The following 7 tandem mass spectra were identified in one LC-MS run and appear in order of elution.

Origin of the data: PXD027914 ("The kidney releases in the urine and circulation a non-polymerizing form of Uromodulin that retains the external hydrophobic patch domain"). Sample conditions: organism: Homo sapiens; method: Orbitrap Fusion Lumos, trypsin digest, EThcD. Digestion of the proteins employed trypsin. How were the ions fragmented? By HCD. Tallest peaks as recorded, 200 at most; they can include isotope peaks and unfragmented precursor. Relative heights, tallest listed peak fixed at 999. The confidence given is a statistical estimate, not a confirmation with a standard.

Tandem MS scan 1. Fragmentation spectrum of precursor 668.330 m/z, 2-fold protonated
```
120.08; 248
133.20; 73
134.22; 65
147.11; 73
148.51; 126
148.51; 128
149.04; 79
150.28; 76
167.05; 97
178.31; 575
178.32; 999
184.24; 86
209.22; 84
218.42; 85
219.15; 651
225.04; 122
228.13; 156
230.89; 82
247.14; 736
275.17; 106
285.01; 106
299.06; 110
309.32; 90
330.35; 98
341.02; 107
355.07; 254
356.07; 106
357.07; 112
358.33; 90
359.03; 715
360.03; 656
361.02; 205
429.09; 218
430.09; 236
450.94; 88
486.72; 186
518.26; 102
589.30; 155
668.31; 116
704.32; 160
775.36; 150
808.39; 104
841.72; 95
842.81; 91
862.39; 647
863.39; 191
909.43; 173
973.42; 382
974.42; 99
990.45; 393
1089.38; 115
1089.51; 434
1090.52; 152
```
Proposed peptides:
#1 VFVQSADANEQK (confidence 99%)
Elemental formula: C57H90N16O21
Peak assignments: 120.08 (Imm-F) | 147.11 (y1) | 219.15 (a2) | 228.13 (internal VQ) | 247.14 (b2) | 275.17 (y2) | 486.72 (y9-H2O^2) | 518.26 (y4) | 589.30 (y5) | 704.32 (y6) | 775.36 (y7) | 862.39 (y8) | 863.39 (y8 iso1) | 973.42 (y9-NH3) | 974.42 (y9-NH3 iso1) | 990.45 (y9) | 1089.51 (y10) | 1090.52 (y10 iso1)

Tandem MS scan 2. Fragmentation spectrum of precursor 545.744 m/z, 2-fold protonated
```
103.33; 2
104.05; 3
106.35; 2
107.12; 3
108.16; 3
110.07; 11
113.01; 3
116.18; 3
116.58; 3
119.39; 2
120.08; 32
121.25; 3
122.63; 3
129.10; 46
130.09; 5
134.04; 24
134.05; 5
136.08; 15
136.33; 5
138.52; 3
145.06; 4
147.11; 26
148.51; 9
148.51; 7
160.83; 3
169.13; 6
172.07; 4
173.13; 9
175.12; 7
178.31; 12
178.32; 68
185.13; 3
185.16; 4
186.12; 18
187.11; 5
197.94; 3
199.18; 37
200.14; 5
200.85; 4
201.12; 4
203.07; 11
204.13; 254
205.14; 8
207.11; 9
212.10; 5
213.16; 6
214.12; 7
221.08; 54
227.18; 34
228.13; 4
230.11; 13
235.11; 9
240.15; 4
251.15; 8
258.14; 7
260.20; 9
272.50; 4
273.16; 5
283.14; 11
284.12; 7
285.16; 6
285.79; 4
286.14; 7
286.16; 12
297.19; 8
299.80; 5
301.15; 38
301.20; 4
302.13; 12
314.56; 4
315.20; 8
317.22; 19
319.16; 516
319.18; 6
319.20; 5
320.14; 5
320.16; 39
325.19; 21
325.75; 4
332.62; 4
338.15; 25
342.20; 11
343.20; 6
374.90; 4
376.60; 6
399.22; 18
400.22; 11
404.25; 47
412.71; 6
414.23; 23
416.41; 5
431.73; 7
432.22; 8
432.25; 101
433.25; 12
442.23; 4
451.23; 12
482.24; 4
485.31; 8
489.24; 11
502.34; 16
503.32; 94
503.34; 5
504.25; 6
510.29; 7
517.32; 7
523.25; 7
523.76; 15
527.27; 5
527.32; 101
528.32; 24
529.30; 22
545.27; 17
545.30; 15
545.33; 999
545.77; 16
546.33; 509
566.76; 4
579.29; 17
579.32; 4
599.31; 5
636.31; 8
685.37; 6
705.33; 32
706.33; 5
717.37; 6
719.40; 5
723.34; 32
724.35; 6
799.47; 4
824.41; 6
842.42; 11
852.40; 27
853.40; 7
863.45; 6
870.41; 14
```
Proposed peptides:
#1 AEHLQGSFSD (confidence 90%)
Elemental formula: C46H67N13O18
Peak assignments: 110.07 (Imm-H) | 120.08 (Imm-F) | 134.04 (y1) | 203.07 (y2-H2O) | 221.08 (y2) | 320.14 (b3-H2O) | 338.15 (b3) | 451.23 (b4) | 579.29 (b5) | 636.31 (b6) | 705.33 (b7-H2O) | 706.33 (b7-H2O iso1) | 723.34 (b7) | 724.35 (b7 iso1) | 842.42 (a8) | 852.40 (b8-H2O) | 853.40 (b8-H2O iso1) | 870.41 (b8)

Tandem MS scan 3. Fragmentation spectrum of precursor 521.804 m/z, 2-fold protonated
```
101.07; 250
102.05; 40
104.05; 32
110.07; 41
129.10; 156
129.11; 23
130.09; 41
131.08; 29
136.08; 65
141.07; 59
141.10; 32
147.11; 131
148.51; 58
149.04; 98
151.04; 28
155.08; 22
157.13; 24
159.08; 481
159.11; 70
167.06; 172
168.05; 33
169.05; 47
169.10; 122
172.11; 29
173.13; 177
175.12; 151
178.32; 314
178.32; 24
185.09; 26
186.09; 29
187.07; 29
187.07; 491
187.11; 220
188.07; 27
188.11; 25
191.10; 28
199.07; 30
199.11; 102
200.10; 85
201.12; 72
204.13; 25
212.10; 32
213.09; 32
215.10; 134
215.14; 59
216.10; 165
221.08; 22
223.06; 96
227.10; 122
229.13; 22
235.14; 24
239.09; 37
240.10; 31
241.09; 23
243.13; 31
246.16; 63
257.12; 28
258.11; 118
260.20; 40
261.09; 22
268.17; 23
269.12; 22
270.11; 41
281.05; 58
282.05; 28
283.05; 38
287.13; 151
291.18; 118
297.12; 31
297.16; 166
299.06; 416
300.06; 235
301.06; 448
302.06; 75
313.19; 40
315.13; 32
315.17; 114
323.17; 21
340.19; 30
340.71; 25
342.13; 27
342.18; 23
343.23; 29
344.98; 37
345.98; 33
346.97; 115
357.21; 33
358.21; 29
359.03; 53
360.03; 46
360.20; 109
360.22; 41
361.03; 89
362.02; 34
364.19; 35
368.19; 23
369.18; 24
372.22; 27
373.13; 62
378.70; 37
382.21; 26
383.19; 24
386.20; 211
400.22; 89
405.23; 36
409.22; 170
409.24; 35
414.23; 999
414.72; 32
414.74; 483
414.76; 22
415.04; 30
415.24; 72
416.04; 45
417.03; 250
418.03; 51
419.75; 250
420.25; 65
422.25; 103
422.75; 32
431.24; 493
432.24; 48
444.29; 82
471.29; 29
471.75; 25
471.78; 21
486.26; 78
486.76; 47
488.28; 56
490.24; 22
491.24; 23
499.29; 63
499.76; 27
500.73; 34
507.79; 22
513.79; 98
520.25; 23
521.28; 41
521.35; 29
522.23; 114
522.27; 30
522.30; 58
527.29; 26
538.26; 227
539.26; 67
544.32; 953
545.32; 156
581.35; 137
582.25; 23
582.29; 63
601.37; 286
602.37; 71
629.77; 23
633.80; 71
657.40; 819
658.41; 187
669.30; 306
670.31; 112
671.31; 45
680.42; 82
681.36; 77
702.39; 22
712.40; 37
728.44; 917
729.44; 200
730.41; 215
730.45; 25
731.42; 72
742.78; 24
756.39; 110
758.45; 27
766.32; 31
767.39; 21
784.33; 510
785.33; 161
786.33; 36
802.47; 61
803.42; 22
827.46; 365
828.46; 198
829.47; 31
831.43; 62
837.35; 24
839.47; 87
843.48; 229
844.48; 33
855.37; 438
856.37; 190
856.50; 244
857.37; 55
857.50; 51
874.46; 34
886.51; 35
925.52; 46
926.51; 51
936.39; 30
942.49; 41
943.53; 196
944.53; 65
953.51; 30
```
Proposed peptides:
#1 VSQAIIANAR (confidence 99%)
Elemental formula: C44H79N15O14
Peak assignments: 101.07 (Imm-Q) | 159.11 (a2) | 169.10 (b2-H2O) | 175.12 (y1) | 187.11 (b2) | 188.11 (b2 iso1) | 229.13 (y2-NH3) | 246.16 (y2) | 257.12 (internal ANA) | 269.12 (internal SQA-H2O) | 287.13 (internal SQA) | 297.16 (b3-H2O) | 313.19 (internal QAI) | 315.17 (b3) | 358.21 (a4) | 360.20 (y3) | 368.19 (b4-H2O) | 369.18 (b4-NH3) | 386.20 (b4) | 400.22 (internal SQAI) | 431.24 (y4) | 432.24 (y4 iso1) | 471.29 (a5) | 499.29 (b5) | 527.29 (y5-NH3) | 544.32 (y5) | 545.32 (y5 iso1) | 657.40 (y6) | 658.41 (y6 iso1) | 728.44 (y7) | 729.44 (y7 iso1) | 730.45 (y7 iso2) | 839.47 (y8-NH3) | 856.50 (y8) | 857.50 (y8 iso1) | 925.52 (y9-H2O) | 926.51 (y9-NH3) | 943.53 (y9) | 944.53 (y9 iso1)

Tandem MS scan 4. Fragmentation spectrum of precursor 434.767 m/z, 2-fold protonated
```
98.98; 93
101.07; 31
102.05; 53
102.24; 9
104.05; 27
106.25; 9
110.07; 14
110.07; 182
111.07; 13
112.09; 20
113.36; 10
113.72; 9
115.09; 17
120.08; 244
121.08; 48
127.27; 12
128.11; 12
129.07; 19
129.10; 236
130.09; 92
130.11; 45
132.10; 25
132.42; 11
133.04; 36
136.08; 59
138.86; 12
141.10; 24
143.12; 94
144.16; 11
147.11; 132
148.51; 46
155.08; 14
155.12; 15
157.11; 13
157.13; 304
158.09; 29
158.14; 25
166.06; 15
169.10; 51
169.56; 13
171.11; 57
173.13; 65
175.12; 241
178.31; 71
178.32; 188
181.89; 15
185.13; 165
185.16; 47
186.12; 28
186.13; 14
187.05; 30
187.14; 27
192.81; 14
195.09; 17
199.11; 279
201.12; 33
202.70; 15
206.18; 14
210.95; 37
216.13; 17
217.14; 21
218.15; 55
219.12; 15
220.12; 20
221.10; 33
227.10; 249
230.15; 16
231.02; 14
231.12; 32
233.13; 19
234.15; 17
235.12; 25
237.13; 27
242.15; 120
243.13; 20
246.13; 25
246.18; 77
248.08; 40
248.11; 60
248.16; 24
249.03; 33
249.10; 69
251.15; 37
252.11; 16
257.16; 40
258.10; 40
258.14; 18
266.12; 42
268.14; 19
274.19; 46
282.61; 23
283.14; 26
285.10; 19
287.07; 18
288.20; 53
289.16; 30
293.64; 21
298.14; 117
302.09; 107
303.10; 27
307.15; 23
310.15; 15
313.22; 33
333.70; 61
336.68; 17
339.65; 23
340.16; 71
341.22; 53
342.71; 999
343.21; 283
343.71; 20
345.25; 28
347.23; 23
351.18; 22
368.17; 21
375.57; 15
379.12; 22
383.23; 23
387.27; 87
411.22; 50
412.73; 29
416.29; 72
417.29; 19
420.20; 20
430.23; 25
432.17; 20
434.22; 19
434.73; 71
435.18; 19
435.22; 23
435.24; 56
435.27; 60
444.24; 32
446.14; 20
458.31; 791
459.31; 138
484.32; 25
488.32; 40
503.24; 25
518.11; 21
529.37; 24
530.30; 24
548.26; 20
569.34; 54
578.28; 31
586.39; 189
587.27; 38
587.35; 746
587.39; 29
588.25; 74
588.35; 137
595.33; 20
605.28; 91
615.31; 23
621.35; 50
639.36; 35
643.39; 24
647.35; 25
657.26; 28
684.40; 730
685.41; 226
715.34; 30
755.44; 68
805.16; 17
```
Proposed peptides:
#1 LAPEAIVR (confidence 95%)
Elemental formula: C39H69N11O11
Peak assignments: 102.05 (Imm-E) | 112.09 (Imm-R-NH3) | 141.10 (internal AP-CO) | 157.11 (y1-H2O) | 157.13 (a2) | 158.09 (y1-NH3) | 158.14 (a2 iso1) | 169.10 (internal AP) | 175.12 (y1) | 185.13 (b2) | 186.13 (b2 iso1) | 199.11 (internal PE-CO) | 227.10 (internal PE) | 257.16 (y2-NH3) | 274.19 (y2) | 298.14 (internal APE) | 333.70 (y6-H2O^2) | 342.71 (y6^2) | 343.21 (y6^2 iso1) | 343.71 (y6^2 iso2) | 383.23 (a4) | 387.27 (y3) | 411.22 (b4) | 458.31 (y4) | 459.31 (y4 iso1) | 569.34 (y5-H2O) | 587.35 (y5) | 588.35 (y5 iso1) | 684.40 (y6) | 685.41 (y6 iso1) | 755.44 (y7)
Probable co-eluting peptide: QHPGQGIGLAVVK/3 at m/z 435.25, with 147.11 (y1) | 246.18 (y2) | 266.12 (b2) | 345.25 (y3) | 416.29 (y4) | 420.20 (b4) | 529.37 (y5) | 548.26 (b5) | 586.39 (y6) | 605.28 (b6)

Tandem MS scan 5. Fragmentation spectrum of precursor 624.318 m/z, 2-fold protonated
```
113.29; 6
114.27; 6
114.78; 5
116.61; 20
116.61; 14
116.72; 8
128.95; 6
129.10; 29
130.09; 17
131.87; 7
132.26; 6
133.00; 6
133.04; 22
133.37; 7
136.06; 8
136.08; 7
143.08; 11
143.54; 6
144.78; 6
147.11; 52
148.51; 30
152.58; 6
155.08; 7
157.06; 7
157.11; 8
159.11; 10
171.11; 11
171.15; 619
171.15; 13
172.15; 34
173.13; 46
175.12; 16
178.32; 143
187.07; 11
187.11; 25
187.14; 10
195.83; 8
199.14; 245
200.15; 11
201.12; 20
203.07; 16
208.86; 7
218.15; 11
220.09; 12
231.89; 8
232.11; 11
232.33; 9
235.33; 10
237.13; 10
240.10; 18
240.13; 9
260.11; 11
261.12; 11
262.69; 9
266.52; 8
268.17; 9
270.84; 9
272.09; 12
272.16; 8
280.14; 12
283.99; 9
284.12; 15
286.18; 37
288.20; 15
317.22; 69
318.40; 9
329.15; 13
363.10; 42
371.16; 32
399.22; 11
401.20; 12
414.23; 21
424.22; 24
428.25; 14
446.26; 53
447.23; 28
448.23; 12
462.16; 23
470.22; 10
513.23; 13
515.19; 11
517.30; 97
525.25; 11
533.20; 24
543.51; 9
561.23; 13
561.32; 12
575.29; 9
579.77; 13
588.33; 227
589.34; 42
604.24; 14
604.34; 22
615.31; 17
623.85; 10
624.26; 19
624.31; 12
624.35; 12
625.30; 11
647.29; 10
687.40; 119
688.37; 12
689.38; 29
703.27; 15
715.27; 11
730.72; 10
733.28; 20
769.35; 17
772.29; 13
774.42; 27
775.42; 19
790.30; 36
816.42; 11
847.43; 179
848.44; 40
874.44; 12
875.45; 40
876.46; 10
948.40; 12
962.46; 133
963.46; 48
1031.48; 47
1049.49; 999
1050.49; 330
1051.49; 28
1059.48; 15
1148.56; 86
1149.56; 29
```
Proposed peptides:
#1 VVSDC[+57.0215]VAAEGIK (confidence 99%)
Elemental formula: C52H90N14O19S
Peak assignments: 129.10 (y1-H2O) | 130.09 (y1-NH3) | 133.04 (Imm-C(cam)) | 143.08 (internal AA) | 147.11 (y1) | 159.11 (internal VS-CO) | 171.11 (internal VA) | 171.15 (a2) | 172.15 (a2 iso1) | 187.07 (internal EG) | 187.11 (internal VS) | 199.14 (b2) | 200.15 (b2 iso1) | 203.07 (internal SD) | 232.11 (internal C[+57.0215]V-CO) | 260.11 (internal C[+57.0215]V) | 268.17 (b3-H2O) | 286.18 (b3) | 317.22 (y3) | 329.15 (internal AAEG) | 363.10 (internal SDC[+57.0215]) | 401.20 (b4) | 424.22 (y8^2) | 428.25 (y4-H2O) | 446.26 (y4) | 462.16 (internal VSDC[+57.0215]) | 517.30 (y5) | 525.25 (y10^2) | 561.23 (b5) | 588.33 (y6) | 589.34 (y6 iso1) | 615.31 (precursor-H2O^2) | 687.40 (y7) | 847.43 (y8) | 848.44 (y8 iso1) | 962.46 (y9) | 963.46 (y9 iso1) | 1031.48 (y10-H2O) | 1049.49 (y10) | 1050.49 (y10 iso1) | 1051.49 (y10 iso2) | 1148.56 (y11) | 1149.56 (y11 iso1)

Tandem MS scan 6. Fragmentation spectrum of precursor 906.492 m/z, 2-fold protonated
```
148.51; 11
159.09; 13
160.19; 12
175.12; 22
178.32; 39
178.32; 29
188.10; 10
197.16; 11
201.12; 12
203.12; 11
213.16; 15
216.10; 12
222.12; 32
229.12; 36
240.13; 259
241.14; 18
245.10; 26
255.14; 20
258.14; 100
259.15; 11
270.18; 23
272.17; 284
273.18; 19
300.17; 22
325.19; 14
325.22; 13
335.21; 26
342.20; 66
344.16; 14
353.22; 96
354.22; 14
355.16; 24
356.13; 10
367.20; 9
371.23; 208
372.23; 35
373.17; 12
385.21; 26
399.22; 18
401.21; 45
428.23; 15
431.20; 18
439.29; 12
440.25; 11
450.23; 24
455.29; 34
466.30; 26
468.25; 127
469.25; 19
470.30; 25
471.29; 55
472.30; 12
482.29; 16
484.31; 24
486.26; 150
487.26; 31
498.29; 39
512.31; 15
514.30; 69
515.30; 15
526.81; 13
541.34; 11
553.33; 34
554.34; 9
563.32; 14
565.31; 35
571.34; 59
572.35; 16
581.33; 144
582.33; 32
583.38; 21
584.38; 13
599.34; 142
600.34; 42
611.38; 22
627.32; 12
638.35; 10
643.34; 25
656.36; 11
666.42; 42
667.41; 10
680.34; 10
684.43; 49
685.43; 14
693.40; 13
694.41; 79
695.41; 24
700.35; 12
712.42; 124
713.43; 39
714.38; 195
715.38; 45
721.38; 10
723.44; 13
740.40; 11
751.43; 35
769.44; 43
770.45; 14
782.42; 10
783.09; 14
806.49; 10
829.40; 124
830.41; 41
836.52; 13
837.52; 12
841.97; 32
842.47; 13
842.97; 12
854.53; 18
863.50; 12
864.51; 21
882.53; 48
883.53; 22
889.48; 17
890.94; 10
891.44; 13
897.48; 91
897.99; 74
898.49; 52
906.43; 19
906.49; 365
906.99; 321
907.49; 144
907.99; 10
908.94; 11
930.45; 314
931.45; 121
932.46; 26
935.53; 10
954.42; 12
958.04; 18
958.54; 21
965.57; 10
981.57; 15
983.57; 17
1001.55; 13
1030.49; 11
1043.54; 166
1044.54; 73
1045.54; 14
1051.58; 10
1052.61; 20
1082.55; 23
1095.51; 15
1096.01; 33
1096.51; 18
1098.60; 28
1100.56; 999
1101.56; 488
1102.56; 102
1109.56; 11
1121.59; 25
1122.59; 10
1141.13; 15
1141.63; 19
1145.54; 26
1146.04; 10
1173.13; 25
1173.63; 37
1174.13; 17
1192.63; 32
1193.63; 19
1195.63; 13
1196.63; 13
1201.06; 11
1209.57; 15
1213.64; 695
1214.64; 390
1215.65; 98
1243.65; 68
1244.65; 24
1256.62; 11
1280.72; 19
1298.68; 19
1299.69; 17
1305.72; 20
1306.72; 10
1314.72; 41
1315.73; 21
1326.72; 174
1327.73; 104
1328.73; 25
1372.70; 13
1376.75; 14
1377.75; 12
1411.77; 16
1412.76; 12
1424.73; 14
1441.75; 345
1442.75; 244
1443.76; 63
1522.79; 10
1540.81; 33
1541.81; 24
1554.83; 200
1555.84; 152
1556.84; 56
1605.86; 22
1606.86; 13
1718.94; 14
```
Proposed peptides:
#1 EKIDILGLTDAEIEPR (confidence 99%)
Elemental formula: C79H134N20O28
Peak assignments: 175.12 (y1) | 201.12 (internal ID-CO) | 229.12 (internal ID) | 240.13 (b2-H2O) | 241.14 (b2-H2O iso1) | 255.14 (y2-NH3) | 258.14 (b2) | 259.15 (b2 iso1) | 272.17 (y2) | 273.18 (y2 iso1) | 342.20 (internal IDI) | 353.22 (b3-H2O) | 354.22 (b3-H2O iso1) | 371.23 (b3) | 372.23 (b3 iso1) | 399.22 (internal DILG) | 401.21 (y3) | 455.29 (internal IDIL) | 468.25 (b4-H2O) | 469.25 (b4-H2O iso1) | 470.30 (internal KIDI) | 486.26 (b4) | 487.26 (b4 iso1) | 514.30 (y4) | 515.30 (y4 iso1) | 571.34 (a5) | 572.35 (a5 iso1) | 581.33 (b5-H2O) | 582.33 (b5-H2O iso1) | 599.34 (b5) | 600.34 (b5 iso1) | 643.34 (y5) | 684.43 (a6) | 685.43 (a6 iso1) | 694.41 (b6-H2O) | 695.41 (b6-H2O iso1) | 712.42 (b6) | 713.43 (b6 iso1) | 714.38 (y6) | 715.38 (y6 iso1) | 721.38 (y13^2) | 751.43 (b7-H2O) | 769.44 (b7) | 770.45 (b7 iso1) | 829.40 (y7) | 830.41 (y7 iso1) | 841.97 (y15^2) | 842.47 (y15^2 iso1) | 842.97 (y15^2 iso2) | 854.53 (a8) | 864.51 (b8-H2O) | 882.53 (b8) | 883.53 (b8 iso1) | 897.48 (precursor-H2O^2) | 897.99 (precursor-H2O^2 iso1) | 898.49 (precursor-H2O^2 iso2) | 906.49 (precursor^2) | 906.99 (precursor^2 iso1) | 907.49 (precursor^2 iso2) | 907.99 (precursor^2 iso3) | 930.45 (y8) | 931.45 (y8 iso1) | 932.46 (y8 iso2) | 965.57 (b9-H2O) | 983.57 (b9) | 1043.54 (y9) | 1044.54 (y9 iso1) | 1045.54 (y9 iso2) | 1082.55 (y10-H2O) | 1098.60 (b10) | 1100.56 (y10) | 1101.56 (y10 iso1) | 1102.56 (y10 iso2) | 1195.63 (y11-H2O) | 1196.63 (y11-H2O iso1) | 1213.64 (y11) | 1214.64 (y11 iso1) | 1215.65 (y11 iso2) | 1298.68 (b12) | 1299.69 (b12 iso1) | 1326.72 (y12) | 1327.73 (y12 iso1) | 1328.73 (y12 iso2) | 1411.77 (b13) | 1412.76 (b13 iso1) | 1424.73 (y13-NH3) | 1441.75 (y13) | 1442.75 (y13 iso1) | 1443.76 (y13 iso2) | 1522.79 (b14-H2O) | 1540.81 (b14) | 1541.81 (b14 iso1) | 1554.83 (y14) | 1555.84 (y14 iso1) | 1556.84 (y14 iso2)

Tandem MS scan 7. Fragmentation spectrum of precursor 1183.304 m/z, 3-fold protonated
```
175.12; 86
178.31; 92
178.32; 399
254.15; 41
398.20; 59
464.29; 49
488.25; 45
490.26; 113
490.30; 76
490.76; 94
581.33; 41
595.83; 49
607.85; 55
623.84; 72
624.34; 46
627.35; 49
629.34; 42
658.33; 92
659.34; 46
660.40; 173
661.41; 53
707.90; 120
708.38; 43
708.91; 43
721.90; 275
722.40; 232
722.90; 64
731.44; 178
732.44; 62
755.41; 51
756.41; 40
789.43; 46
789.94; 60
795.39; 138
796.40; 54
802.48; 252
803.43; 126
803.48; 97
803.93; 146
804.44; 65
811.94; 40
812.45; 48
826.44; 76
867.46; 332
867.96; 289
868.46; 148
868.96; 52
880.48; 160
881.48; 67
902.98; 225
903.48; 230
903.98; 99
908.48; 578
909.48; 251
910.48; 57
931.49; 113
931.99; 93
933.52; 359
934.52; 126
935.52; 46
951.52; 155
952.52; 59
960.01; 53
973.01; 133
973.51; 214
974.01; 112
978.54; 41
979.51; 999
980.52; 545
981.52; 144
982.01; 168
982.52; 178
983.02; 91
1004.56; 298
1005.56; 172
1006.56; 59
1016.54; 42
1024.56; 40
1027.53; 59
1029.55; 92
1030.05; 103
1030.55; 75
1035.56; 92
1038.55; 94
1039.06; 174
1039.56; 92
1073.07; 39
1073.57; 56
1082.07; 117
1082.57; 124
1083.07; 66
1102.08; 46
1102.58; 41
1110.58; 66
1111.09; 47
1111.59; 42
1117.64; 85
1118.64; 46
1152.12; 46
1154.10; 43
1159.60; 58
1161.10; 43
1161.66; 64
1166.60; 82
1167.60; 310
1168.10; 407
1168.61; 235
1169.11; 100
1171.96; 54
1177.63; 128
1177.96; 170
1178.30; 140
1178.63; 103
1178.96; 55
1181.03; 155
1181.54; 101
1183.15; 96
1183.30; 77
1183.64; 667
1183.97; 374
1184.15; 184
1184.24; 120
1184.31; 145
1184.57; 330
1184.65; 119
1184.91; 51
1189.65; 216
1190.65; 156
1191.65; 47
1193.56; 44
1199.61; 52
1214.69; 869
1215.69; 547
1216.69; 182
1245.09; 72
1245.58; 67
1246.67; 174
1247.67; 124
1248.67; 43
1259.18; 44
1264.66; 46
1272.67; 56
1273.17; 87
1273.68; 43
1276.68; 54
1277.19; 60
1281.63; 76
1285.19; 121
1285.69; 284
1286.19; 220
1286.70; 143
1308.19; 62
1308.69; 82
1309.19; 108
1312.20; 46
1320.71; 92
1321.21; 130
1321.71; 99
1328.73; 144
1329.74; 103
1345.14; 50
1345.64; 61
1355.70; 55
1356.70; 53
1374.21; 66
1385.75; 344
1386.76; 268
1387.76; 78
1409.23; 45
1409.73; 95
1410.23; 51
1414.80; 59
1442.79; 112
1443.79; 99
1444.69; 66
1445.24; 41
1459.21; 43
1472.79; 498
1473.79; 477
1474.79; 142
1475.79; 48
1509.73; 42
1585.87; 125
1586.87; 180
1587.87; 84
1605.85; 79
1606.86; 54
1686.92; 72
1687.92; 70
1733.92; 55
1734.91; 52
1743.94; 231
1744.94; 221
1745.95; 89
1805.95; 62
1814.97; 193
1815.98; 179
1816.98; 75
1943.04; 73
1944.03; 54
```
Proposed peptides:
#1 REIMQHIAPLGPVYQAGTLSGNPLAMAAGLTTLR (confidence 99%)
Elemental formula: C156H259N45O45S2
Peak assignments: 175.12 (y1) | 254.15 (internal GPV) | 398.20 (b6^2) | 464.29 (internal PLGPV) | 488.25 (internal PVYQ) | 490.26 (b8^2) | 490.30 (y4) | 490.76 (b8^2 iso1) | 607.85 (y12^2) | 623.84 (b11^2) | 624.34 (b11^2 iso1) | 627.35 (internal PLGPVY) | 658.33 (b5) | 659.34 (b5 iso1) | 660.40 (y6) | 661.41 (y6 iso1) | 721.90 (b13^2) | 722.40 (b13^2 iso1) | 722.90 (b13^2 iso2) | 731.44 (y7) | 732.44 (y7 iso1) | 795.39 (b6) | 796.40 (b6 iso1) | 802.48 (y8) | 803.43 (b14^2) | 803.48 (y8 iso1) | 803.93 (b14^2 iso1) | 804.44 (b14^2 iso2) | 867.46 (b15^2) | 867.96 (b15^2 iso1) | 868.46 (b15^2 iso2) | 868.96 (b15^2 iso3) | 880.48 (a7) | 881.48 (a7 iso1) | 902.98 (b16^2) | 903.48 (b16^2 iso1) | 903.98 (b16^2 iso2) | 908.48 (b7) | 909.48 (b7 iso1) | 910.48 (b7 iso2) | 931.49 (b17^2) | 931.99 (b17^2 iso1) | 933.52 (y9) | 934.52 (y9 iso1) | 935.52 (y9 iso2) | 951.52 (a8) | 952.52 (a8 iso1) | 973.01 (b18-H2O^2) | 973.51 (b18-H2O^2 iso1) | 974.01 (b18-H2O^2 iso2) | 979.51 (b8) | 980.52 (b8 iso1) | 981.52 (b8 iso2) | 982.52 (b8 iso3) | 1004.56 (y10) | 1005.56 (y10 iso1) | 1006.56 (y10 iso2) | 1029.55 (b19-H2O^2) | 1030.05 (b19-H2O^2 iso1) | 1030.55 (b19-H2O^2 iso2) | 1038.55 (b19^2) | 1039.06 (b19^2 iso1) | 1039.56 (b19^2 iso2) | 1073.07 (b20-H2O^2) | 1073.57 (b20-H2O^2 iso1) | 1082.07 (b20^2) | 1082.57 (b20^2 iso1) | 1083.07 (b20^2 iso2) | 1102.08 (b21-NH3^2) | 1102.58 (b21-NH3^2 iso1) | 1110.58 (b21^2) | 1111.09 (b21^2 iso1) | 1111.59 (b21^2 iso2) | 1117.64 (y11) | 1118.64 (y11 iso1) | 1161.66 (a10) | 1167.60 (b22^2) | 1168.10 (b22^2 iso1) | 1168.61 (b22^2 iso2) | 1169.11 (b22^2 iso3) | 1177.63 (precursor-NH3^3) | 1177.96 (precursor-NH3^3 iso1) | 1178.30 (precursor-NH3^3 iso2) | 1178.63 (precursor-NH3^3 iso3) | 1183.30 (precursor^3) | 1189.65 (b10) | 1190.65 (b10 iso1) | 1191.65 (b10 iso2) | 1214.69 (y12) | 1215.69 (y12 iso1) | 1216.69 (y12 iso2) | 1246.67 (b11) | 1247.67 (b11 iso1) | 1248.67 (b11 iso2) | 1272.67 (b24^2) | 1273.17 (b24^2 iso1) | 1273.68 (b24^2 iso2) | 1276.68 (y26-NH3^2) | 1277.19 (y26-NH3^2 iso1) | 1285.19 (y26^2) | 1285.69 (y26^2 iso1) | 1286.19 (y26^2 iso2) | 1286.70 (y26^2 iso3) | 1308.19 (b25^2) | 1308.69 (b25^2 iso1) | 1309.19 (b25^2 iso2) | 1312.20 (y27-NH3^2) | 1320.71 (y27^2) | 1321.21 (y27^2 iso1) | 1321.71 (y27^2 iso2) | 1328.73 (y13) | 1329.74 (y13 iso1) | 1385.75 (y14) | 1386.76 (y14 iso1) | 1387.76 (y14 iso2) | 1409.23 (b27^2) | 1409.73 (b27^2 iso1) | 1410.23 (b27^2 iso2) | 1414.80 (a13) | 1442.79 (b13) | 1443.79 (b13 iso1) | 1472.79 (y15) | 1473.79 (y15 iso1) | 1474.79 (y15 iso2) | 1475.79 (y15 iso3) | 1585.87 (y16) | 1586.87 (y16 iso1) | 1587.87 (y16 iso2) | 1605.85 (b14) | 1606.86 (b14 iso1) | 1686.92 (y17) | 1687.92 (y17 iso1) | 1733.92 (b15) | 1734.91 (b15 iso1) | 1743.94 (y18) | 1744.94 (y18 iso1) | 1745.95 (y18 iso2) | 1814.97 (y19) | 1815.98 (y19 iso1) | 1816.98 (y19 iso2) | 1943.04 (y20) | 1944.03 (y20 iso1)